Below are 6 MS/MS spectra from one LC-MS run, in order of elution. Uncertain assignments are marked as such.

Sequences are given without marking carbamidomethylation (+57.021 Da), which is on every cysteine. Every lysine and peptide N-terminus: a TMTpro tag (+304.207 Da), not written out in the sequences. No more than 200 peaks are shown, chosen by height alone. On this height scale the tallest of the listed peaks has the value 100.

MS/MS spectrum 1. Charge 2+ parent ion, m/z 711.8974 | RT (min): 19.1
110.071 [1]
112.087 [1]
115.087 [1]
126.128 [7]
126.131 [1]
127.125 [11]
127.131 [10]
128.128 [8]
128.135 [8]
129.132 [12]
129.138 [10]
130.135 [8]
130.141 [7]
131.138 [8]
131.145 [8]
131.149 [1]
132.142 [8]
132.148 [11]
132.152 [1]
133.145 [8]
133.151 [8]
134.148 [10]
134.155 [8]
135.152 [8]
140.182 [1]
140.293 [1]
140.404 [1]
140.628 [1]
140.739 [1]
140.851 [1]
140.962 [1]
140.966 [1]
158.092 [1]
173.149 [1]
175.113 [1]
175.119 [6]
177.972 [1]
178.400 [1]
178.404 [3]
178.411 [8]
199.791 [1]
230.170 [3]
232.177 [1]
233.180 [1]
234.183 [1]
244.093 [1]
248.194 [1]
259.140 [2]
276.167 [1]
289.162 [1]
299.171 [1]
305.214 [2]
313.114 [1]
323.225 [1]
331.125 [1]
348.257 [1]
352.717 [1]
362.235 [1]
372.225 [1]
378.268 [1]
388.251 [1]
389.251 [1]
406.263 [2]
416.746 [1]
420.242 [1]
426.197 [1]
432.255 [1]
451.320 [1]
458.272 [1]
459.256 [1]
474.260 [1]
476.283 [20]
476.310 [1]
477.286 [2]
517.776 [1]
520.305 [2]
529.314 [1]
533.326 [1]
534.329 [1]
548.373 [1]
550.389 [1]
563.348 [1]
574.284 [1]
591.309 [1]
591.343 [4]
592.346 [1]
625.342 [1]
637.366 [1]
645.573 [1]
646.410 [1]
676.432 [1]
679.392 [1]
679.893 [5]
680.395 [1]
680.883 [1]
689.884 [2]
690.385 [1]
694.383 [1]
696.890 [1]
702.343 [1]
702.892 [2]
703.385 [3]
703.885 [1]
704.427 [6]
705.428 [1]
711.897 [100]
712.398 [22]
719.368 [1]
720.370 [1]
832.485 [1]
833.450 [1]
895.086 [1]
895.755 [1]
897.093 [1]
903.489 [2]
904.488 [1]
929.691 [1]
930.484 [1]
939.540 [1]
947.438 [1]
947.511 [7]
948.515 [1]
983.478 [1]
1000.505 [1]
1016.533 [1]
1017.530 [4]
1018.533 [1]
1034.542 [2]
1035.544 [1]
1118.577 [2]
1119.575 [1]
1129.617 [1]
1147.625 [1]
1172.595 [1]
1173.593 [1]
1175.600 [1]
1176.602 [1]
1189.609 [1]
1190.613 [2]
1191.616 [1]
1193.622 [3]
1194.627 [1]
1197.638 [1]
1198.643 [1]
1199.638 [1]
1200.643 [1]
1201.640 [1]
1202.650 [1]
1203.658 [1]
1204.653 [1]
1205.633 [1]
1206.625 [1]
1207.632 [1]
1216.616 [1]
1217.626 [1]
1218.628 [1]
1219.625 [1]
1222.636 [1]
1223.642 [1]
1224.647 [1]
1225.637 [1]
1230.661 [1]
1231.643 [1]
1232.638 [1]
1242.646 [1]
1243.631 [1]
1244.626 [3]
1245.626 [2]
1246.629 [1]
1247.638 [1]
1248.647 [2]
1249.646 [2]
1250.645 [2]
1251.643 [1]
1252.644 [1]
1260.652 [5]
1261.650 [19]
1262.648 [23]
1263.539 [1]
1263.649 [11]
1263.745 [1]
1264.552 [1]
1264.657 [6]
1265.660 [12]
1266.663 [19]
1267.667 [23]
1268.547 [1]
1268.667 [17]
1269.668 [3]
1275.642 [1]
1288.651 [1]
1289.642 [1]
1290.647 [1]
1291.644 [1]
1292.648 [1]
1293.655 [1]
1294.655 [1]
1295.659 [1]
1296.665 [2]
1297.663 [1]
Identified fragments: imm. R-NH3 (112.087), reporter ion (126.128), reporter ion (126.131), reporter ion (127.125), reporter ion (127.131), reporter ion (128.128), reporter ion (128.135), reporter ion (129.132), reporter ion (129.138), reporter ion (130.135), reporter ion (130.141), reporter ion (131.138), reporter ion (131.145), reporter ion (131.149), reporter ion (132.142), reporter ion (132.148), reporter ion (132.152), reporter ion (133.145), reporter ion (133.151), reporter ion (134.148), reporter ion (134.155), reporter ion (135.152), y1-NH3 (158.092), y1 (175.119), y2-NH3 (259.140), y2 (276.167), int NAI (299.171), whole tag (305.214), int QDS-H2O (313.114), int QDS (331.125), y3-NH3 (372.225), a1 (378.268), y3 (389.251), b1 (406.263), y4-H2O (458.272), y4-NH3 (459.256), y4 (476.283), y4 isotope (477.286), b2 (520.305), a3 (563.348), y5-NH3 (574.284), y5 (591.309), b3 (591.343), b3 isotope (592.346), a4 (676.432), y6-NH3 (702.343), precursor-H2O++ (702.892), precursor-NH3++ (703.385), precursor-NH3++ isotope (703.885), b4 (704.427), b4 isotope (705.428), precursor++ (711.897), precursor++ isotope (712.398), y6 (719.368), y6 isotope (720.370), b5 (832.485), y8 (903.489), y8 isotope (904.488), b6-NH3 (930.484), b6 (947.511), b6 isotope (948.515), y9-NH3 (1000.505), b7-H2O (1016.533), y9 (1017.530), y9 isotope (1018.533), b7 (1034.542), b7 isotope (1035.544), b8-H2O (1129.617), b8 (1147.625), b9-H2O (1230.661), b9-NH3 (1231.643), b9-NH3 isotope (1232.638)
Best candidate: TNAIQDSLTR (99%)
Chemical formula: C53[13C]7H104N16[15N]2O21; Monoisotopic mass: 1421.7799 Da; Precursor mass error: +0.2 ppm; Share of listed intensity explained: 62%; Bonds covered: 9 of 9; Observed mass: 1421.780 Da; Termini: one end was not made by the enzyme

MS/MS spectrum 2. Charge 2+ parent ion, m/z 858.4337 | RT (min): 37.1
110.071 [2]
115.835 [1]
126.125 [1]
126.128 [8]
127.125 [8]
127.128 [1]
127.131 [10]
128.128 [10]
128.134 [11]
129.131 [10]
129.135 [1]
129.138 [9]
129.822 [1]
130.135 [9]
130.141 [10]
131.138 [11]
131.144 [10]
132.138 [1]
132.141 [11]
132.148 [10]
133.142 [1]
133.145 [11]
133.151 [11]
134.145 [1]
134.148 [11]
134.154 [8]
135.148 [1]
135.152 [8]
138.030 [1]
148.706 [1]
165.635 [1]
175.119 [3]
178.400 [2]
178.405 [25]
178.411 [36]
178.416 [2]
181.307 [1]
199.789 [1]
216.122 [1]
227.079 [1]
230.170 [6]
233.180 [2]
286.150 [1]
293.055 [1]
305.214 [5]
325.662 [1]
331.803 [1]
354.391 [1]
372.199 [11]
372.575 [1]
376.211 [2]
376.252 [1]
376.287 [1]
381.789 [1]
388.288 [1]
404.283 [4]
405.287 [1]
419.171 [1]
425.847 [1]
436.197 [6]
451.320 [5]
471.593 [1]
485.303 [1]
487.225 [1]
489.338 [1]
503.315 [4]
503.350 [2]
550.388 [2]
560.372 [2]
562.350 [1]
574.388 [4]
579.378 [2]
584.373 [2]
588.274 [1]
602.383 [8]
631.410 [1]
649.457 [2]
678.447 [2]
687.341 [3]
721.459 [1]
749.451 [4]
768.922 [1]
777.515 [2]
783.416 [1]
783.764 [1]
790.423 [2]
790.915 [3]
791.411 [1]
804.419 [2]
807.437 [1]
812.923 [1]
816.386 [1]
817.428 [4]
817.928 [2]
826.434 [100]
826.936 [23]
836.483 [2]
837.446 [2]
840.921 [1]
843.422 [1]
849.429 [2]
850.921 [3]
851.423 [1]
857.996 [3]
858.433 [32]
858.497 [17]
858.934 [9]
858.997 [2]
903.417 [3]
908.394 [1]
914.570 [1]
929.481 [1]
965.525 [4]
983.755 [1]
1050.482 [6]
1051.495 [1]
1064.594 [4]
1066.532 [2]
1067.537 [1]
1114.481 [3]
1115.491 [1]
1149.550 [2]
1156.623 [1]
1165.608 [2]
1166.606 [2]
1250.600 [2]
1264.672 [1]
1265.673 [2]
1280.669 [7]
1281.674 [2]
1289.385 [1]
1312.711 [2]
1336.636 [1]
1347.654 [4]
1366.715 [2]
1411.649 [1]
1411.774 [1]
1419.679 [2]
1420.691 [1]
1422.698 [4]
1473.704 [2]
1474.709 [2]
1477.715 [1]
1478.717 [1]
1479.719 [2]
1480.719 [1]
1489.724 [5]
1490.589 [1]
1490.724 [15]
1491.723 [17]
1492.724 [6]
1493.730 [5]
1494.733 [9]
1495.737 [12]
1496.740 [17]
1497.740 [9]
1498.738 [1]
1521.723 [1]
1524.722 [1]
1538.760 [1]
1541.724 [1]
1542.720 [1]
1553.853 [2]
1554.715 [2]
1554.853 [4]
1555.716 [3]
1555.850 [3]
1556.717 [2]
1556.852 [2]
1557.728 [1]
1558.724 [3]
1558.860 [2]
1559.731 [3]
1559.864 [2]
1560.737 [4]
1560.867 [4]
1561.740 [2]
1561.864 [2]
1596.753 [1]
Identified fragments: reporter ion (126.125), reporter ion (126.128), reporter ion (127.125), reporter ion (127.128), reporter ion (127.131), reporter ion (128.128), reporter ion (128.134), reporter ion (129.131), reporter ion (129.135), reporter ion (129.138), reporter ion (130.135), reporter ion (130.141), reporter ion (131.138), reporter ion (131.144), reporter ion (132.138), reporter ion (132.141), reporter ion (132.148), reporter ion (133.142), reporter ion (133.145), reporter ion (133.151), reporter ion (134.145), reporter ion (134.148), reporter ion (134.154), reporter ion (135.148), reporter ion (135.152), y1 (175.119), whole tag (305.214), y3-CH4SO (372.199), y3-NH3 (419.171), y3 (436.197), b2-H2O (485.303), y4-CH4SO (487.225), b2 (503.315), a3 (574.388), b3-H2O (584.373), y5-CH4SO (588.274), b3 (602.383), y6-CH4SO (687.341), a4 (721.459), b4 (749.451), y7-CH4SO (816.386), precursor-CH4SO++ (826.434), precursor-CH4SO++ isotope (826.936), b5 (836.483), precursor-H2O++ (849.429), precursor++ (858.433), precursor++ isotope (858.934), y8-CH4SO (903.417), b6 (965.525), y9-CH4SO (1050.482), y9-CH4SO isotope (1051.495), b7 (1064.594), y9 (1114.481), y9 isotope (1115.491), y10-CH4SO (1149.550), y11-CH4SO (1250.600), b9 (1280.669), b9 isotope (1281.674), b11-NH3 (1524.722)
Best candidate: PTVFSEVTDNM[Oxidation]R (90%)
Chemical formula: C67[13C]7H119N17[15N]2O25S; Monoisotopic mass: 1714.8521 Da; Precursor mass error: +0.4 ppm; Share of listed intensity explained: 56%; Bonds covered: 8 of 11; Observed mass: 1714.853 Da

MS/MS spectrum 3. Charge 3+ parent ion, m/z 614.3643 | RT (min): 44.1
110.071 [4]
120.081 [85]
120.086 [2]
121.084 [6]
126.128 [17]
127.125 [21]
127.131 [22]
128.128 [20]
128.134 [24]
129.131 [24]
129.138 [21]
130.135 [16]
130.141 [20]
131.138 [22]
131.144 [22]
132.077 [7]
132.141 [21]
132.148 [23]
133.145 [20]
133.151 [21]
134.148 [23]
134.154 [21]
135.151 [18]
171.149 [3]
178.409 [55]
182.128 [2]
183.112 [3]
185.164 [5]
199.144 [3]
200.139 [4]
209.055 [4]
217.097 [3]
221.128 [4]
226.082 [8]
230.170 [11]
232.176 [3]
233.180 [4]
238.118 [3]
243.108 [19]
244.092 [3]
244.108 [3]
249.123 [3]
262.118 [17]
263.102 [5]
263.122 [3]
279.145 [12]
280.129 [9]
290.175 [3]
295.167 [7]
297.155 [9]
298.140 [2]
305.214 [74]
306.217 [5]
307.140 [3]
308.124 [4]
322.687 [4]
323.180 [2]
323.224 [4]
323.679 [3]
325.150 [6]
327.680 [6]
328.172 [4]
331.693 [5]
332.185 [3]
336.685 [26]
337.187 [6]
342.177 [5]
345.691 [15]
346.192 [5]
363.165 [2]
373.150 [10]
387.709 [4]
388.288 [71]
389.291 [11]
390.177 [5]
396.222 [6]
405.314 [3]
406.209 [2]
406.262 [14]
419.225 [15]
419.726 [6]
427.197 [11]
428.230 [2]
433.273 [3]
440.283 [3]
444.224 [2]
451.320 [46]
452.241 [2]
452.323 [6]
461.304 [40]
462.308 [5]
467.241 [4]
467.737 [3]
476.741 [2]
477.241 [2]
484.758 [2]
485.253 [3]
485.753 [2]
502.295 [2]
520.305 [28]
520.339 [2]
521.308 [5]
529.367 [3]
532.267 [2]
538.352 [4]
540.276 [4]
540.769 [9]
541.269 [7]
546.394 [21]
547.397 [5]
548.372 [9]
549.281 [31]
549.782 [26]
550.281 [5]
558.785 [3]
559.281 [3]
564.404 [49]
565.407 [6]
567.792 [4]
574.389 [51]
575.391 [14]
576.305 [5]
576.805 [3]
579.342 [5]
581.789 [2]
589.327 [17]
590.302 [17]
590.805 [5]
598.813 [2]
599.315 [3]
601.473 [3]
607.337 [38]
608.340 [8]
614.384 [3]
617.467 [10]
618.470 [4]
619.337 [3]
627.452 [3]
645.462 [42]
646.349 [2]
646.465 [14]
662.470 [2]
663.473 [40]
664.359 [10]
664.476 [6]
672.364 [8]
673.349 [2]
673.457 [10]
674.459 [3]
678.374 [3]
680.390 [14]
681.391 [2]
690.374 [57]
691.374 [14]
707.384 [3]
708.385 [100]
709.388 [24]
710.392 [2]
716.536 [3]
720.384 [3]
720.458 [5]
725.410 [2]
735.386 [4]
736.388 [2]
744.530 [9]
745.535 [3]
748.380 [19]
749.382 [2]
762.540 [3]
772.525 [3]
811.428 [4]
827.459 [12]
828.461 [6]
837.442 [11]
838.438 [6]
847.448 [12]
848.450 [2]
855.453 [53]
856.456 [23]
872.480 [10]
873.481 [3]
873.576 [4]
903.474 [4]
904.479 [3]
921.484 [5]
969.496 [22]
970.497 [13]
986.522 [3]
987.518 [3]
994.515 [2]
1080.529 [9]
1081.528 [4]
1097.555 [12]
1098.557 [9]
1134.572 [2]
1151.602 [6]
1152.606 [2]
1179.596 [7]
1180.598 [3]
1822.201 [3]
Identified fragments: no ion series assigned
Best candidate: unknown
Observed mass: 1840.071 Da

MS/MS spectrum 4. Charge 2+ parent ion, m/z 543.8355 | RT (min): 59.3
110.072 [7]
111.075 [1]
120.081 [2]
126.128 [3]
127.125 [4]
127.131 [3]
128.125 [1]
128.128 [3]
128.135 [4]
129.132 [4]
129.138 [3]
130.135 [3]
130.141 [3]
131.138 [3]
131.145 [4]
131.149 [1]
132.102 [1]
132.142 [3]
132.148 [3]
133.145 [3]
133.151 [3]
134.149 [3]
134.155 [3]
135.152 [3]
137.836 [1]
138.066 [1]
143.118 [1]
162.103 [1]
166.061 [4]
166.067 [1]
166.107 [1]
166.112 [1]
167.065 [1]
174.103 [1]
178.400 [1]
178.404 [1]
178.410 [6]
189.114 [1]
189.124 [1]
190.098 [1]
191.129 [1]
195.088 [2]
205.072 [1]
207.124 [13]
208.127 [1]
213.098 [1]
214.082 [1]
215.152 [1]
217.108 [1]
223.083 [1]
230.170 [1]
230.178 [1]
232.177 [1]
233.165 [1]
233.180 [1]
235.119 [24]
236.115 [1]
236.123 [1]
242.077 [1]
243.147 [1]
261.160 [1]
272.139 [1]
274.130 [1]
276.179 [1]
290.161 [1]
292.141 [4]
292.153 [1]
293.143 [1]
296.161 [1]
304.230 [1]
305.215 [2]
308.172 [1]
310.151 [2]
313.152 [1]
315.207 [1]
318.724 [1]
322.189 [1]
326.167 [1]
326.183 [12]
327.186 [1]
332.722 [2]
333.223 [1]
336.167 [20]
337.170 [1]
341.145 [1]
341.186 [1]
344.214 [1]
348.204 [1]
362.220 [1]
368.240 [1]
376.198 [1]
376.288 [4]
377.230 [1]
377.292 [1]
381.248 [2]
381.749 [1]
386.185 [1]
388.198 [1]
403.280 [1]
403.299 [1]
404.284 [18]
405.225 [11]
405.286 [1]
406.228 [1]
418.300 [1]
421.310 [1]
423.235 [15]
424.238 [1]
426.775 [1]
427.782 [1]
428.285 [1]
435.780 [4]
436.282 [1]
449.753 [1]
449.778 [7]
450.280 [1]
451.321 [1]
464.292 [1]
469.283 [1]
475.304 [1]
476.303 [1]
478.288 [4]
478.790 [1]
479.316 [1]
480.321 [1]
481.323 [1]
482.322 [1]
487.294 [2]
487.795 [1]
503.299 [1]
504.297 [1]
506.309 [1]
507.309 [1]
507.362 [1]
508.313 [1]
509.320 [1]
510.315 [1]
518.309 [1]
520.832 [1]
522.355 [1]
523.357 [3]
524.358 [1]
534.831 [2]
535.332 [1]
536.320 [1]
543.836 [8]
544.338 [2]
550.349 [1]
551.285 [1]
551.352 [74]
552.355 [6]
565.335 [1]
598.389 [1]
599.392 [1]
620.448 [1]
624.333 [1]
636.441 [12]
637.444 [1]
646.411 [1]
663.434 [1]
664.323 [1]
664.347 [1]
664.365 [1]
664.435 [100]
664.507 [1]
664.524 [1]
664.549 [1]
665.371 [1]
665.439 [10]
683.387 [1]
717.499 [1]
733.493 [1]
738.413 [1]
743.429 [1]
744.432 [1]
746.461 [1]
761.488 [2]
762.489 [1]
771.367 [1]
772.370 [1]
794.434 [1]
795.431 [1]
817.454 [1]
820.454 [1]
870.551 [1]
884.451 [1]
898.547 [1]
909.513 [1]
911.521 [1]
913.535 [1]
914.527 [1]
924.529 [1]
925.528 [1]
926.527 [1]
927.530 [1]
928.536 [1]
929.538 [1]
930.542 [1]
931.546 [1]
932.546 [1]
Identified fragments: imm. H (110.072), imm. H isotope (111.075), imm. F (120.081), reporter ion (126.128), reporter ion (127.125), reporter ion (127.131), reporter ion (128.125), reporter ion (128.128), reporter ion (128.135), reporter ion (129.132), reporter ion (129.138), reporter ion (130.135), reporter ion (130.141), reporter ion (131.138), reporter ion (131.145), reporter ion (131.149), reporter ion (132.142), reporter ion (132.148), reporter ion (133.145), reporter ion (133.151), reporter ion (134.149), reporter ion (134.155), reporter ion (135.152), y2 (189.124), int HG (195.088), int PH-CO (207.124), int PH-CO isotope (208.127), int FI-CO (233.165), int PH (235.119), int PH isotope (236.123), int FI (261.160), int PHG (292.141), int PHG isotope (293.143), whole tag (305.215), y3-H2O (308.172), y3 (326.183), y3 isotope (327.186), int IPH (348.204), a1 (376.288), a1 isotope (377.292), b1 (404.284), y4-H2O (405.225), b1 isotope (405.286), y4-H2O isotope (406.228), y4 (423.235), y4 isotope (424.238), b5++ (449.778), b5++ isotope (450.280), b6-H2O++ (469.283), b6++ (478.288), b6++ isotope (478.790), a2 (523.357), a2 isotope (524.358), precursor-H2O++ (534.831), precursor-H2O++ isotope (535.332), y5 (536.320), precursor++ (543.836), precursor++ isotope (544.338), b2 (551.352), b2 isotope (552.355), a3 (636.441), a3 isotope (637.444), b3 (664.435), y6 (683.387), a4 (733.493), b4 (761.488), b4 isotope (762.489), a5 (870.551), b5 (898.547)
Best candidate: VFIPHGL (99%)
Chemical formula: C47[13C]7H84N10[15N]2O11; Monoisotopic mass: 1085.6558 Da; Precursor mass error: +0.6 ppm; Share of listed intensity explained: 80%; Bonds covered: 6 of 6; Observed mass: 1085.656 Da; Termini: one end was not made by the enzyme

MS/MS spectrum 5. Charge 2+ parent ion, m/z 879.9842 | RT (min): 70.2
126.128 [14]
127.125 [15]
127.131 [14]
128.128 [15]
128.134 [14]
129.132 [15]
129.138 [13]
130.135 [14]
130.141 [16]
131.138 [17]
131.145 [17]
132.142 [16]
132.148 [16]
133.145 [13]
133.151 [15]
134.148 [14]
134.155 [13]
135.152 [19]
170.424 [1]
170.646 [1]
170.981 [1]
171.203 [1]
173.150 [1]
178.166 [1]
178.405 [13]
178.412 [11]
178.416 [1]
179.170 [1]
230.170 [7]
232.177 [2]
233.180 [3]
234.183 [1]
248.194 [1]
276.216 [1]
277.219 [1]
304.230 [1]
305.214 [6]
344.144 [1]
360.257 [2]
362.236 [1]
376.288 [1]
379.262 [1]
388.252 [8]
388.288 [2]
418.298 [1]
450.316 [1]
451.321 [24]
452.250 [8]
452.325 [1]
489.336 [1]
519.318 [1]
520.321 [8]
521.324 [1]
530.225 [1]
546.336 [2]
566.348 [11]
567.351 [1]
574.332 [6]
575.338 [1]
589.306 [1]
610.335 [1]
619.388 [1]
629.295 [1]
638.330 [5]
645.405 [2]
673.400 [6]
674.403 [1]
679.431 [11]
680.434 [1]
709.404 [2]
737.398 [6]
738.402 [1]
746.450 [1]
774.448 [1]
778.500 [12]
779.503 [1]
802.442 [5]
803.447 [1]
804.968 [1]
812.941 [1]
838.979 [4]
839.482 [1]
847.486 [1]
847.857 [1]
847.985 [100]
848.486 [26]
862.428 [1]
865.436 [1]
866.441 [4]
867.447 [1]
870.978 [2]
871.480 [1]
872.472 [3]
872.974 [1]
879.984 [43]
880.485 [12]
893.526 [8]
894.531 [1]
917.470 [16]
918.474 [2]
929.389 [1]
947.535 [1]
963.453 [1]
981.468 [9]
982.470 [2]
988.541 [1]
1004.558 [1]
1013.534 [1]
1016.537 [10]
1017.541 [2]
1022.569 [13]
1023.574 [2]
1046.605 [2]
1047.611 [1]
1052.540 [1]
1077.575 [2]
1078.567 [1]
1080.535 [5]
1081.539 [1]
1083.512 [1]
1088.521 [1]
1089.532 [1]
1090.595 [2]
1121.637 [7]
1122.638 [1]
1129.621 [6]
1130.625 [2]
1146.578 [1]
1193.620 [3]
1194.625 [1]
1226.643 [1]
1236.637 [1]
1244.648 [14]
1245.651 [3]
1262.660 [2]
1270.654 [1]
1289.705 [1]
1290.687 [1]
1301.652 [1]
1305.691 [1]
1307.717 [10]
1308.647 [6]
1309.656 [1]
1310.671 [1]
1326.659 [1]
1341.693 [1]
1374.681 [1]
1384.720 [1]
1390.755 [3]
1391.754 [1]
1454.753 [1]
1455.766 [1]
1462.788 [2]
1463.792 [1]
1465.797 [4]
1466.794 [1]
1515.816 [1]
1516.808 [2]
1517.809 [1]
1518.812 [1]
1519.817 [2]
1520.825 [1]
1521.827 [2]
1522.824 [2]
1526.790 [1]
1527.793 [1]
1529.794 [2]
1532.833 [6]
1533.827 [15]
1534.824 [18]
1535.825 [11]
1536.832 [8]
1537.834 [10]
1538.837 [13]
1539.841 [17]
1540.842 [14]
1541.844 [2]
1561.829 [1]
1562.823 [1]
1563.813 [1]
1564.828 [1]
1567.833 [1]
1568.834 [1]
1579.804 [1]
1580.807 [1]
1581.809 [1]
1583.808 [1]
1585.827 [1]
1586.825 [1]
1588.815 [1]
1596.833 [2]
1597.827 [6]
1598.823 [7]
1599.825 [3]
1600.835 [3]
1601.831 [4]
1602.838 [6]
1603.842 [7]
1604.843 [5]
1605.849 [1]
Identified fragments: reporter ion (126.128), reporter ion (127.125), reporter ion (127.131), reporter ion (128.128), reporter ion (128.134), reporter ion (129.132), reporter ion (129.138), reporter ion (130.135), reporter ion (130.141), reporter ion (131.138), reporter ion (131.145), reporter ion (132.142), reporter ion (132.148), reporter ion (133.145), reporter ion (133.151), reporter ion (134.148), reporter ion (134.155), reporter ion (135.152), whole tag (305.214), int VED (344.144), y1 (451.321), b1 (452.250), y1 isotope (452.325), int WVED (530.225), y2 (566.348), y2 isotope (567.351), b2-CH4SO (574.332), b2-CH4SO isotope (575.338), a2 (610.335), b2 (638.330), b3-CH4SO (673.400), b3-CH4SO isotope (674.403), y3 (679.431), y3 isotope (680.434), a3 (709.404), b3 (737.398), b3 isotope (738.402), y4 (778.500), y4 isotope (779.503), b4-CH4SO (802.442), b4-CH4SO isotope (803.447), precursor-CH4SO++ (847.985), precursor-CH4SO++ isotope (848.486), b4 (866.441), b4 isotope (867.447), precursor-H2O++ (870.978), precursor-H2O++ isotope (871.480), precursor++ (879.984), precursor++ isotope (880.485), y5 (893.526), y5 isotope (894.531), b5-CH4SO (917.470), b5-CH4SO isotope (918.474), b5-H2O (963.453), b5 (981.468), b5 isotope (982.470), y6-H2O (1004.558), b6-CH4SO (1016.537), b6-CH4SO isotope (1017.541), y6 (1022.569), y6 isotope (1023.574), a6 (1052.540), b6 (1080.535), b6 isotope (1081.539), y7 (1121.637), y7 isotope (1122.638), b7-CH4SO (1129.621), b7-CH4SO isotope (1130.625), b7 (1193.620), b7 isotope (1194.625), b8-CH4SO (1244.648), b8-CH4SO isotope (1245.651), y8-H2O (1289.705), y8-NH3 (1290.687), y8 (1307.717), b8 (1308.647), b8 isotope (1309.656), b8 2nd isotope (1310.671)
Best candidate: M[Oxidation]WVEDVLDK (99%)
Chemical formula: C67[13C]14H129N13[15N]4O23S; Monoisotopic mass: 1757.9519 Da; Precursor mass error: +1.1 ppm; Share of listed intensity explained: 70%; Bonds covered: 8 of 8; Observed mass: 1757.954 Da; Termini: one end was not made by the enzyme

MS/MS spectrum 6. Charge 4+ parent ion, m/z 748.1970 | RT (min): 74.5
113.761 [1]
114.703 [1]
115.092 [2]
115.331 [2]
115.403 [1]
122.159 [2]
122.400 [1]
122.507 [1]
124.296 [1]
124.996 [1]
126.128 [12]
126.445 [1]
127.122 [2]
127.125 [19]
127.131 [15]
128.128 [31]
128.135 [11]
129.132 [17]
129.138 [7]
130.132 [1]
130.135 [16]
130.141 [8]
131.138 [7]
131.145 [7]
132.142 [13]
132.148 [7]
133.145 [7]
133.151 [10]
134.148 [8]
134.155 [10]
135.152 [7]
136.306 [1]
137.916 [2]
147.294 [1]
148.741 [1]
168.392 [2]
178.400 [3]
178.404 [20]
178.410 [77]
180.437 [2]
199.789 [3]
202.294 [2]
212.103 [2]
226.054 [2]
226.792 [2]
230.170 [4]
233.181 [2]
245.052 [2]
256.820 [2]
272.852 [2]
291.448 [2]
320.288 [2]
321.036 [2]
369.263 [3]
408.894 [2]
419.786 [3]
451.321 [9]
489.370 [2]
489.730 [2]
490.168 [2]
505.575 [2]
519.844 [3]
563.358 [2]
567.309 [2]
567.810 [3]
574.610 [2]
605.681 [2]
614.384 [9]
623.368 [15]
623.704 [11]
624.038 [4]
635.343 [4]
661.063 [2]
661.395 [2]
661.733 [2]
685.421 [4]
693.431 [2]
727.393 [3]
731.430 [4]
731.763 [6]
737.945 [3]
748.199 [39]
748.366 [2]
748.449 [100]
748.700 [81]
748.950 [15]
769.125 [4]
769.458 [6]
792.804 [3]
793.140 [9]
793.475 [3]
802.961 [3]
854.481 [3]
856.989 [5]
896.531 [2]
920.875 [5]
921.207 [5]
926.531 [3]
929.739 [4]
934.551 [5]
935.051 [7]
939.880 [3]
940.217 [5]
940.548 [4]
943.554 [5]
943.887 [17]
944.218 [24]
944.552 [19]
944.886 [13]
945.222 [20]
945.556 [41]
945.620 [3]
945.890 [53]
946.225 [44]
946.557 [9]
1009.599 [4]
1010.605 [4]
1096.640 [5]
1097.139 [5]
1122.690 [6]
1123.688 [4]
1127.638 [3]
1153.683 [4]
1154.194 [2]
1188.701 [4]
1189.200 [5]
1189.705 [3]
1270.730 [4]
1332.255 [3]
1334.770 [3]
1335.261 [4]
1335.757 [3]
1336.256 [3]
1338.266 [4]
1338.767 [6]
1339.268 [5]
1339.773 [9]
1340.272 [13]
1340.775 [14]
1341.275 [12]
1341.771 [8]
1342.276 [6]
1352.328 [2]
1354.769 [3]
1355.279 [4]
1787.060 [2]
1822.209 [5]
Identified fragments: reporter ion (126.128), reporter ion (127.122), reporter ion (127.125), reporter ion (127.131), reporter ion (128.128), reporter ion (128.135), reporter ion (129.132), reporter ion (129.138), reporter ion (130.132), reporter ion (130.135), reporter ion (130.141), reporter ion (131.138), reporter ion (131.145), reporter ion (132.142), reporter ion (132.148), reporter ion (133.145), reporter ion (133.151), reporter ion (134.148), reporter ion (134.155), reporter ion (135.152), b1++ (369.263), b2++ (419.786), y1 (451.321), b4++ (519.844), b5++ (563.358), y2 (614.384), b11+++ (623.368), b11+++ isotope (623.704), b11+++ 2nd isotope (624.038), b12+++ (661.063), b12+++ isotope (661.395), b12+++ 2nd isotope (661.733), y3 (685.421), b7++ (693.431), b14+++ (731.430), b14+++ isotope (731.763), precursor++++ (748.199), precursor++++ isotope (748.449), precursor++++ 2nd isotope (748.700), precursor++++ 3rd isotope (748.950), b15+++ (769.125), b15+++ isotope (769.458), b16+++ (792.804), y11++ (802.961), b11++ (934.551), b11++ isotope (935.051), y6 (1009.599), y6 isotope (1010.605), b14++ (1096.640), b14++ isotope (1097.139), y7 (1122.690), y7 isotope (1123.688), b16++ (1188.701), b16++ isotope (1189.200), b16++ 2nd isotope (1189.705), y9 (1334.770)
Best candidate: KTSLSFLNRPDLPNLAYK (99%)
Chemical formula: C119[13C]21H228N28[15N]6O36; Monoisotopic mass: 2988.7582 Da; Precursor mass error: +0.2 ppm; Share of listed intensity explained: 50%; Bonds covered: 12 of 17; Observed mass: 2988.759 Da; Termini: one end was not made by the enzyme

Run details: In terms of species, the sample is from Homo sapiens. The sample: strain: HCT116; material: cell lysate; extract: soluble fraction after 48-58 °C heat gradient; multiplexed treatments: water control, O-acetyl-ADP-ribose, ADP-ribose, nicotinamide, NAD, AMP (1 mM each). Protein cleavage by trypsin. MS instrument: Orbitrap Fusion Lumos | fragmentation: HCD.